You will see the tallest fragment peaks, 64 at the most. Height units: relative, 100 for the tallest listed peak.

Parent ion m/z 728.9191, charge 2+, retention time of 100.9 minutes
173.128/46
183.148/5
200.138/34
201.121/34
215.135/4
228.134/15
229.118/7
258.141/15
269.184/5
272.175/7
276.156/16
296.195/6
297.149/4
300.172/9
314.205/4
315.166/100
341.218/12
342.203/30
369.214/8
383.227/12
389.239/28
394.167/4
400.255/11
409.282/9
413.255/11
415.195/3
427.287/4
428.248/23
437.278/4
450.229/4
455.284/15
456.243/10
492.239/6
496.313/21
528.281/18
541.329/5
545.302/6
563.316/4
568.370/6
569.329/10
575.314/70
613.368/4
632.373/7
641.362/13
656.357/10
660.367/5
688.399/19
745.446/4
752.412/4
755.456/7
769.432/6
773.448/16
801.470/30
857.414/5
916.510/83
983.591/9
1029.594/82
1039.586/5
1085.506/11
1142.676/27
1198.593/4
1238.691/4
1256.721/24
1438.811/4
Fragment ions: 315.17 b3, 916.51 y7, 1029.59 y8, 575.31 y4, 173.13 a2, 200.14 int(LN-28), 201.12 b2, 342.20 int(LLD), 801.47 y6, 389.24 y3, 1142.68 y9, 1256.72 y10, 428.25 b4, 688.40 y5, 528.28 int(DLIW), 276.16 y2, 258.14 y2-18, 228.13 int(LN), 455.28 int(LLDL), 341.22 int(LNL), 413.26 int(LIW), 400.26 a4, 456.24 int(NLLD), 656.36 b6, 229.12 int(LD), 769.43 b7, 541.33 b5, 1238.69 y10-18, 297.15 b3-18, 752.41 b7-17
Candidates:
* SLNLLDLIWLEK [very high, 99%]
Cleavages seen: 9 of 11
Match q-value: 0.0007
Observed mass: 1455.824 Da
Order taken from the database: S1-L2, E11-K12

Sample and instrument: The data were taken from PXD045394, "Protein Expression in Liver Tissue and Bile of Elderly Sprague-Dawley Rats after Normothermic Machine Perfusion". The sample was obtained from Rattus norvegicus. Conditions of this sample: strain: Sprague-Dawley; material: liver tissue. Cleaved with trypsin. Source instrument: impact II.